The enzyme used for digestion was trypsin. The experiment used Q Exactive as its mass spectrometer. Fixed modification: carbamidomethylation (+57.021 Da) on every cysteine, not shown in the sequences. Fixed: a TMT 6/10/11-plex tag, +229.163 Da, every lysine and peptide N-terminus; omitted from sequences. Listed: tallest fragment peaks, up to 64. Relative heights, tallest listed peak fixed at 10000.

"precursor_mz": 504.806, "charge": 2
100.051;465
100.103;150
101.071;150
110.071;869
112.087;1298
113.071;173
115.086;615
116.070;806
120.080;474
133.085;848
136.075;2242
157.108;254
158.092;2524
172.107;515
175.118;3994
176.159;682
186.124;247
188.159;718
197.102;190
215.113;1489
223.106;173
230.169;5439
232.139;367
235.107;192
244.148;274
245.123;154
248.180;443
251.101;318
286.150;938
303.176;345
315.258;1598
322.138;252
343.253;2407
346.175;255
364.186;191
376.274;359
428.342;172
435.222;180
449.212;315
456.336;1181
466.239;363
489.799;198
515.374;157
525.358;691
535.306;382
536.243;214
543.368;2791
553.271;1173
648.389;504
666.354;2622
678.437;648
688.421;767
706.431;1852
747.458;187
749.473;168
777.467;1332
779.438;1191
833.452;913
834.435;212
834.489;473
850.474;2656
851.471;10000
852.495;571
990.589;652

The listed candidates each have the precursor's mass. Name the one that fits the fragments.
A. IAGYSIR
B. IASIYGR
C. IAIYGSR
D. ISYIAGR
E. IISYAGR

Option E, IISYAGR. b and y ions with a match: 4 for A, 6 for B, 5 for C, 8 for D and 12 for E.

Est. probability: 0.99
Peaks accounted for:
imm R-NH3: 112.087
imm Y: 136.075
y1-H2O+: 157.108
y1-NH3+: 158.092
y1+: 175.118
y2-NH3+: 215.113
int. SY-CO: 223.106
tag ion: 230.169
y2+: 232.139
int. YA: 235.107
int. SY: 251.101
y3-NH3+: 286.150
y3+: 303.176
a1+: 315.258
int. SYA: 322.138
b1+: 343.253
int. ISY-H2O: 346.175
int. ISY: 364.186
a2+: 428.342
int. ISYA: 435.222
y4-NH3+: 449.212
b2+: 456.336
y4+: 466.239
a3+: 515.374
b3-H2O+: 525.358
y5-NH3+: 536.243
b3+: 543.368
y5+: 553.271
y6+: 666.354
a4+: 678.437
b4-H2O+: 688.421
b4+: 706.431
a5+: 749.473
b5+: 777.467
b6+: 834.489